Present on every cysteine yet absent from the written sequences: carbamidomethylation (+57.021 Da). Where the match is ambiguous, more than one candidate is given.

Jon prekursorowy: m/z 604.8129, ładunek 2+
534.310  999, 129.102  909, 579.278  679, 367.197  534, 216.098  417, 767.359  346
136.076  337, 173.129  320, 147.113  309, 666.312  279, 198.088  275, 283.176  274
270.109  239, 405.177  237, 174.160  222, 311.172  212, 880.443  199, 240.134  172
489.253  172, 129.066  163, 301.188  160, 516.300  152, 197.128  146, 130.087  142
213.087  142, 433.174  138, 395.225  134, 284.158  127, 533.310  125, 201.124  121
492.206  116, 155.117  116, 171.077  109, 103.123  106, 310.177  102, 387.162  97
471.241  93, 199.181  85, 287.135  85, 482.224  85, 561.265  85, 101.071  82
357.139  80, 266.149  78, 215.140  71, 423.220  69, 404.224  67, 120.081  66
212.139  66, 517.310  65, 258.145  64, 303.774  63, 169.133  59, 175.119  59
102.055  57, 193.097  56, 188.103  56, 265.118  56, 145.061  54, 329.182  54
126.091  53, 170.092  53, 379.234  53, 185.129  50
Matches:
#1 AGSLLTSPDGYK | 99%
PTMs: none
Formula: C53H85N13O19
Calculated monoisotopic mass: 1207.6085 Da
Error: +2.3 ppm
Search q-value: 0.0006
Marked peaks:
- 101.071: a2
- 129.066: b2
- 129.102: y1-H2O
- 130.087: y1-NH3
- 136.076: immonium Y
- 147.113: y1
- 188.103: a3
- 198.088: b3-H2O
- 216.098: b3
- 240.134: int(GSL-H2O)
- 258.145: int(GSL)
- 270.109: int(PDG)
- 301.188: a4
- 310.177: y2
- 311.172: b4-H2O
- 329.182: b4
- 357.139: int(SPDG)
- 367.197: y3
- 433.174: int(PDGY)
- 482.224: y4
- 561.265: y5-H2O
- 579.278: y5
- 666.312: y6
- 767.359: y7
- 880.443: y8

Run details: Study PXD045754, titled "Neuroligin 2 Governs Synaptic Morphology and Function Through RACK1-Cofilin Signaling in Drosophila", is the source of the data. Sample source (organism): Drosophila melanogaster. Sample details: extract: affinity pull-down. The proteins had been digested by trypsin. Instrument and fragmentation method: Q Exactive, HCD.